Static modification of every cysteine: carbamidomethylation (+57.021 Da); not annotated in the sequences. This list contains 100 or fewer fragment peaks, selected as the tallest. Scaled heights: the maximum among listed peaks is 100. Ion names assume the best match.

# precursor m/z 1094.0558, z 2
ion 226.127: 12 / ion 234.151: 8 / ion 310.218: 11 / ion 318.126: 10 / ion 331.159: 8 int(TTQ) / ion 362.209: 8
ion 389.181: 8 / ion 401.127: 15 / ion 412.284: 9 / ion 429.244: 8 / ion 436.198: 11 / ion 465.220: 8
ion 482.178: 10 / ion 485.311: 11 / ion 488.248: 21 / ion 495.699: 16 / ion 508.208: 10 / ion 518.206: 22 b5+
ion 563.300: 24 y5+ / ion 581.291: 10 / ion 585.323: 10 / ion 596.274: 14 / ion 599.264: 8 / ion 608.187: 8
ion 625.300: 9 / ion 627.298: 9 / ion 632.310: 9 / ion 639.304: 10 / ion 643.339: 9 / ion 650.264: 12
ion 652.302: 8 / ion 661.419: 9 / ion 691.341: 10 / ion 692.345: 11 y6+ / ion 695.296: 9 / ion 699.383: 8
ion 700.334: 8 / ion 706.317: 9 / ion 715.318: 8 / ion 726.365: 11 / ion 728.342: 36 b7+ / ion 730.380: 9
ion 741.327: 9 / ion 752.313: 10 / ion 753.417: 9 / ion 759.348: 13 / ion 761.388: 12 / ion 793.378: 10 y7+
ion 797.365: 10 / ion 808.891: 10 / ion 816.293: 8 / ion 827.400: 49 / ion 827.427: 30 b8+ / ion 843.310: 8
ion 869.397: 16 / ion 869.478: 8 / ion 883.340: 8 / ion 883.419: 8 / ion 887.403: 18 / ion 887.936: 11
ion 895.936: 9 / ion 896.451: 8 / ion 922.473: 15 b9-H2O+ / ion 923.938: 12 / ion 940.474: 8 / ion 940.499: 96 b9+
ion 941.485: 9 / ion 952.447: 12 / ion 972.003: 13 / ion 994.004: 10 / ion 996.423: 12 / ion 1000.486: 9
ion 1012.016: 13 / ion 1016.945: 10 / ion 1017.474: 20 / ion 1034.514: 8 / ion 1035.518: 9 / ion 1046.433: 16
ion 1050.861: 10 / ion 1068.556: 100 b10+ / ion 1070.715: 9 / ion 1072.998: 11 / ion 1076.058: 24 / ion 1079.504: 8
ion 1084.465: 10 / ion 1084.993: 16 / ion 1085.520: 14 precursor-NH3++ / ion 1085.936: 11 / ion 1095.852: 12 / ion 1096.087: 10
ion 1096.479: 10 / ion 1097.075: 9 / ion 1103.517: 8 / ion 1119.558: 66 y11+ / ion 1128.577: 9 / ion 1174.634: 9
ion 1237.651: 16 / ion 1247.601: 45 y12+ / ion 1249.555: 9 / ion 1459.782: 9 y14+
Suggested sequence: EATDTPIVIQPASATETTQLT (fairly confident)
Formula: C93H155N23O37 | Calculated monoisotopic mass: 2186.0954 Da | Bond coverage: 8 of 20 | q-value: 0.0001 | From protein: DnaJ homolog subfamily C member 5 (DNAJC5, Q9H3Z4) | Organism: Homo sapiens | Peptide ends: one end was not made by the enzyme | Order not shown by the fragments: E1-T5, P6-I7, P11-A14, T17-T21

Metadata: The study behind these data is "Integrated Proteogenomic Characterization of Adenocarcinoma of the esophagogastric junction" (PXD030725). Organism of origin: Homo sapiens. Recorded for this sample: material: esophagogastric junction tissue. Digestion: trypsin. The measurements were made on autoflex.